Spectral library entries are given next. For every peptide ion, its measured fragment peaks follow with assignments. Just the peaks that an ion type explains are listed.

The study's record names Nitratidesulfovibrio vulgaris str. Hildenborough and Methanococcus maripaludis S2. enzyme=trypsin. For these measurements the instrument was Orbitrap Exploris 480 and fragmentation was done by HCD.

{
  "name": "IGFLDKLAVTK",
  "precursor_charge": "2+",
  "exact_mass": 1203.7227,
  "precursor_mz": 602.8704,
  "peaks": {"120.081": [42, "imm F"], "129.103": [71, "y1-H2O"], "143.118": [49, "a2"], "153.103": [59, "b2-H2O"], "171.113": [100, "b2"], "248.161": [32, "y2"], "517.817": [35, "y9++"], "546.328": [85, "y10++"], "774.475": [35, "y7"], "887.554": [33, "y8"]}
}
Estimated confidence: secure, 99%

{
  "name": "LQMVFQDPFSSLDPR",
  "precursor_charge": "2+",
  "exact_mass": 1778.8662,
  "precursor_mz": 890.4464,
  "peaks": {"101.071": [17, "imm Q"], "104.054": [13, "imm M"], "120.081": [60, "imm F"], "175.120": [26, "y1"], "242.151": [51, "b2"], "272.173": [100, "y2"], "373.192": [30, "b3"], "918.474": [51, "y8"], "1033.510": [20, "y9"], "1161.564": [21, "y10"], "1308.635": [27, "y11"], "1538.748": [14, "y13"]}
}
Estimated confidence: secure, 99%

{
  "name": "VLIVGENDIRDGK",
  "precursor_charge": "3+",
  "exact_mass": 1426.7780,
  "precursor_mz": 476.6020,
  "peaks": {"129.102": [35, "y1-H2O"], "130.087": [9, "y1-NH3"], "147.113": [14, "y1"], "185.165": [100, "a2"], "199.181": [13, "int(LI-CO)"], "204.135": [17, "y2"], "213.160": [49, "b2"], "227.176": [9, "int(LI)"], "502.244": [53, "y9++"], "543.267": [7, "y10-NH3++"], "551.779": [73, "y10++"], "588.349": [18, "y5"], "608.321": [35, "y11++"], "664.867": [8, "y12++"], "685.363": [8, "y6-H2O"], "703.371": [7, "y6"], "817.419": [21, "y7"], "986.464": [8, "y9-NH3"], "1003.482": [67, "y9"], "1102.551": [20, "y10"]}
}
Estimated confidence: secure, 99%